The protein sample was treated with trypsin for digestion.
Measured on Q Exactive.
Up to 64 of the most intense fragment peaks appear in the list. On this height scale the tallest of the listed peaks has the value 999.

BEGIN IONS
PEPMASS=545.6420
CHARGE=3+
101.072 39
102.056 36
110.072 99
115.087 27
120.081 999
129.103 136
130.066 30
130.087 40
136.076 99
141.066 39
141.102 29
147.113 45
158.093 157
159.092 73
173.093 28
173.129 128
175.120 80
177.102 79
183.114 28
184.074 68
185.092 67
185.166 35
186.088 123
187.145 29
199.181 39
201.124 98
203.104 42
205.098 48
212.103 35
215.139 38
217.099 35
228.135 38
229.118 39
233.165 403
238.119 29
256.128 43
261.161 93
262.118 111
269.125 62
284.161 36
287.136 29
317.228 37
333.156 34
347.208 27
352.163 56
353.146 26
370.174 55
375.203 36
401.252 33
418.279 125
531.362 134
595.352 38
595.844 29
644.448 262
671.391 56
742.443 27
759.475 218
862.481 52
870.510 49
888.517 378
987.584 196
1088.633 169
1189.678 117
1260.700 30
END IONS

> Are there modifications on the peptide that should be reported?
Yes, list methylation on R13.

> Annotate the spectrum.
E immonium = 102.056, F immonium = 120.081, y1-H2O = 129.103, y1-NH3 = 130.087, y1 = 147.113, int(NA-CO) = 158.093, int(AT) = 173.093, int(TV-CO) = 173.129, int(TV-H2O) = 183.114, int(TT-H2O) = 185.092, int(NA) = 186.088, int(IT-CO) = 187.145, int(TV) = 201.124, int(TT) = 203.104, int(IT) = 215.139, int(VE) = 229.118, a2 = 233.165, b2 = 261.161, int(FN) = 262.118, int(NAT-H2O) = 269.125, int(NAT) = 287.136, y2 = 317.228, int(FNA) = 333.156, a3 = 347.208, b3 = 375.203, y3-NH3 = 401.252, y3 = 418.279, y4 = 531.362, y10++ = 595.352, y5 = 644.448, y6-NH3 = 742.443, y6 = 759.475, y7-H2O = 870.510, y7 = 888.517, y8 = 987.584, y9 = 1088.633, y10 = 1189.678

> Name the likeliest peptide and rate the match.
{"LFNATTVEDLITR[Methyl]K": 0.90}

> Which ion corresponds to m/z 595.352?
m/z 595.352 is labelled y10++, which refers to the last 10 residues (TTVEDLITRK), charge 2+.

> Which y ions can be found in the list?
y1, y2, y3, y4, y5, y6, y7, y8, y9 and y10.

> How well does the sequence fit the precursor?
Theory gives m/z 545.6419; the error is then +0.2 ppm.